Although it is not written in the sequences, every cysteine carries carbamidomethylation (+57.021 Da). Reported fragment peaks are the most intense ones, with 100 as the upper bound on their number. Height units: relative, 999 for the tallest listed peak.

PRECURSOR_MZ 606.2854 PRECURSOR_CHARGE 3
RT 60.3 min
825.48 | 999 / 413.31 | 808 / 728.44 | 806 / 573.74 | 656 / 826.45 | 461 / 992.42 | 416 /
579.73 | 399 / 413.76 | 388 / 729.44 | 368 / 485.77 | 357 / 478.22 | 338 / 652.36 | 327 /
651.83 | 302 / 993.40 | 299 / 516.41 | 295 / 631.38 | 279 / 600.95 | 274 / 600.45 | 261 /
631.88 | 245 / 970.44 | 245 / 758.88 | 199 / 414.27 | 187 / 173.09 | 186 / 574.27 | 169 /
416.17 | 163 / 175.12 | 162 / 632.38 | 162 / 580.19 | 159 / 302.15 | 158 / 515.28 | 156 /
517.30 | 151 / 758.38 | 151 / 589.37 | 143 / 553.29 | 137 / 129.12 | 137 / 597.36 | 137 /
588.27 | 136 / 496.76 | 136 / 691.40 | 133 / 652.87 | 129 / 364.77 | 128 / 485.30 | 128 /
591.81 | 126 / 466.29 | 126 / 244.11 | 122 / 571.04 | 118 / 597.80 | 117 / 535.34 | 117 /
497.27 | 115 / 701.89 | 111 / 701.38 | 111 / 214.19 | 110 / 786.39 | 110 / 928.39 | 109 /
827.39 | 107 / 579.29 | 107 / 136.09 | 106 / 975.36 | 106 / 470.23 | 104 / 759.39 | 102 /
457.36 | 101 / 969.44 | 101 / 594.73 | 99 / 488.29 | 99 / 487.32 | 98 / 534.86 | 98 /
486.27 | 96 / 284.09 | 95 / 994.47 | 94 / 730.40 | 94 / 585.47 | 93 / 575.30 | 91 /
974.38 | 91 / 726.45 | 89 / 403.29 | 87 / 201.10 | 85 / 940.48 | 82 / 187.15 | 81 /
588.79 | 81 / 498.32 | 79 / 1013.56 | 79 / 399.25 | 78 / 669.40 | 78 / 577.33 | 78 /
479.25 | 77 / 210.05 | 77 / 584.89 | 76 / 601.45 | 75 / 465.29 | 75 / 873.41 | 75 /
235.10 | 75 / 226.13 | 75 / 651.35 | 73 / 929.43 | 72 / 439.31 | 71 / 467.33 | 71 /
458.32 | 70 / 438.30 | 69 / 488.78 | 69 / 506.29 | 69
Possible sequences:
1) DGENVSM(ox)KDPPDLLDR - 99%
Modifications: oxidation on M7
Formula: C74H121N21O30S
Mass error: +1.9 ppm
Intensity explained: 40%
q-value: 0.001
Species: Homo sapiens
Precursor neutral mass: 1815.834 Da
Residues the ladder does not order: D1-G2, S6-M7, L14-D15
Peak identities:
- b2, 173.09
- y1, 175.12
- b3-H2O, 284.09
- b3, 302.15
- y6²⁺, 364.77
- y3, 403.29
- y7²⁺, 413.31
- b4, 416.17
- b8²⁺, 439.31
- b9²⁺, 496.76
- b5, 515.28
- y4, 516.41
- y9²⁺, 534.86
- a6, 574.27
- b11-H2O²⁺, 584.89
- y5, 631.38
- b12²⁺, 651.35
- y12²⁺, 701.38
- y6, 728.44
- y6 13C, 729.44
- y13²⁺, 758.38
- y7, 825.48
- y7 13C, 826.45
- y8, 940.48
- b9-H2O, 974.38
- b9, 992.42
- b9 13C, 993.40

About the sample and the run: The biological material was derived from Homo sapiens. The proteins were cleaved with trypsin. Fragmentation: HCD; instrument: Orbitrap Fusion Lumos. MS2 resolution: low (0.5 m/z tolerance).